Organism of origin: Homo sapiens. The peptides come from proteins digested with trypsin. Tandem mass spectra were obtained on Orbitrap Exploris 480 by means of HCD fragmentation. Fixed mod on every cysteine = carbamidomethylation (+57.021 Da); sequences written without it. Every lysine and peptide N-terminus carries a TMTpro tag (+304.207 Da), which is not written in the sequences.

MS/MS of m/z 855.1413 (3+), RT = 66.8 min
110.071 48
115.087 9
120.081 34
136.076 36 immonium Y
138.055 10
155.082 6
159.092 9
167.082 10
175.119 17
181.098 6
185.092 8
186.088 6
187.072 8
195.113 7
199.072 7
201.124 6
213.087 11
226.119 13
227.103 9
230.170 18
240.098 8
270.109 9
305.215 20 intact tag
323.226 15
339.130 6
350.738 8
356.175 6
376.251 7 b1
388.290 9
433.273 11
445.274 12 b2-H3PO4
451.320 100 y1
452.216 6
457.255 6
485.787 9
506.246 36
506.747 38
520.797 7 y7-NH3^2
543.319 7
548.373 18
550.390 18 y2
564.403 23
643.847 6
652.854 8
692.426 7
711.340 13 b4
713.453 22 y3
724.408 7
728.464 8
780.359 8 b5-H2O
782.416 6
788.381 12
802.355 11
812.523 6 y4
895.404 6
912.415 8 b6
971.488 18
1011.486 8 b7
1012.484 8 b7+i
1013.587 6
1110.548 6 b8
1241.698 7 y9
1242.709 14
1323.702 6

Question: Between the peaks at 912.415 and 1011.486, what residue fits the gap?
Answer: The match is valine (V): gap 99.071, residue mass 99.068.

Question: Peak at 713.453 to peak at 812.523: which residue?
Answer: gap=99.070; residue=valine (V); residue mass=99.068

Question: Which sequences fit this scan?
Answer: {"AS(+79.97)PASNVVVLPSGSTVYVK": "99%"}

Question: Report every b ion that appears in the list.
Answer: b1, b4, b6, b7 and b8.

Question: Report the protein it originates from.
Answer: BRCA2-interacting transcriptional repressor EMSY (EMSY, Q7Z589), residues 172 to 190.

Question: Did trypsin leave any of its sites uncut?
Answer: None.